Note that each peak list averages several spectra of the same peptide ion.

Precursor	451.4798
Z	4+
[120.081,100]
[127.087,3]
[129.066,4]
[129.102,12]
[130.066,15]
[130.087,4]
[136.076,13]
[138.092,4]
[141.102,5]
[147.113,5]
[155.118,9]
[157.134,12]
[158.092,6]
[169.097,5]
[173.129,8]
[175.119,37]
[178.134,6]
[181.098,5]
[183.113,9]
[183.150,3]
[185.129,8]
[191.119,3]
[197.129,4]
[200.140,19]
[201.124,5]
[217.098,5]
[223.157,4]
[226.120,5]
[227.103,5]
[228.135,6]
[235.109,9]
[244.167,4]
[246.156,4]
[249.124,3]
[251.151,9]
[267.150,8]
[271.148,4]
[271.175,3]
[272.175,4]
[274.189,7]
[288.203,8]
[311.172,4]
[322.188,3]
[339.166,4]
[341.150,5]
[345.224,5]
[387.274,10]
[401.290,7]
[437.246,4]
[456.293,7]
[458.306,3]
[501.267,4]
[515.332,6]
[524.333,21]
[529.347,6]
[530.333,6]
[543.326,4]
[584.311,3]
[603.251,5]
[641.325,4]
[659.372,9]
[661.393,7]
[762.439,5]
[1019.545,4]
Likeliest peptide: NLFFDFEQTHHIVR (0.99)
Mods: none | Molecular formula: C84H119N23O22 | Calculated mass: 1801.8900 Da | Backbone bonds with an ion: 9 of 13 | Protein match: Glycerol uptake facilitator protein (glpF, P0AER0) | Order not fixed by the main ion series: N1-L2, D5-F6, E7-Q8
Peaks accounted for: 120.081 (immonium F); 175.119 (y1); 524.333 (y4); 200.140 (a2); 387.274 (y3); 251.151 (internal HI); 661.393 (y5); 274.189 (y2); 158.092 (y1-NH3); 228.135 (b2); 762.439 (y6); 641.325 (y10²⁺); 437.246 (y7-NH3²⁺); 223.157 (internal HI-CO); 501.267 (y8-H2O²⁺); 1019.545 (y8)

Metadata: Taxon: Escherichia coli. Peptides were fragmented with HCD.